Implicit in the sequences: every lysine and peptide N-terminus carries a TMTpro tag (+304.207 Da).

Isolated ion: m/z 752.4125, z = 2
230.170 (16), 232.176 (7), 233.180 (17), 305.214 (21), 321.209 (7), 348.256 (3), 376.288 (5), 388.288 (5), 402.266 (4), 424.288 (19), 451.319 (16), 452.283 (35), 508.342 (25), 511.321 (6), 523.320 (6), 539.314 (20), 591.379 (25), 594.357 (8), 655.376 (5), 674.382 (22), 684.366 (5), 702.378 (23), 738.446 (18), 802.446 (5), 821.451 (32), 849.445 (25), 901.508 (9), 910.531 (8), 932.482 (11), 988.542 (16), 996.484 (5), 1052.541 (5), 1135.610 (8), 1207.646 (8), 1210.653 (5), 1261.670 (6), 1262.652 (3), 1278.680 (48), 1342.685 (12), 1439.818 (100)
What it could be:
1. FSYFM(ox)GK, 99%
PTMs: oxidation on M5
Chemical formula: C59[13C]14H108N10[15N]4O17S
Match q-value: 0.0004
Protein match: Complement component C9 (C9, P06683)
Species: Mus musculus
Neutral mass: 1502.810 Da
Order taken from the database: none
Peak labels: intact tag 305.214, a1 424.288, y1 451.319, b1 452.283, y2 508.342, a2 511.321, b2 539.314, y3-CH4SO 591.379, y3 655.376, a3 674.382, b3-H2O 684.366, b3 702.378, y4-CH4SO 738.446, y4 802.446, a4 821.451, b4 849.445, y5-CH4SO 901.508, b5-CH4SO 932.482, y6-CH4SO 988.542, b5 996.484, y6 1052.541

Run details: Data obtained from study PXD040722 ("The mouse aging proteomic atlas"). Biological source: Mus musculus. The digesting enzyme was trypsin. The instrument in this experiment was Orbitrap Fusion Lumos.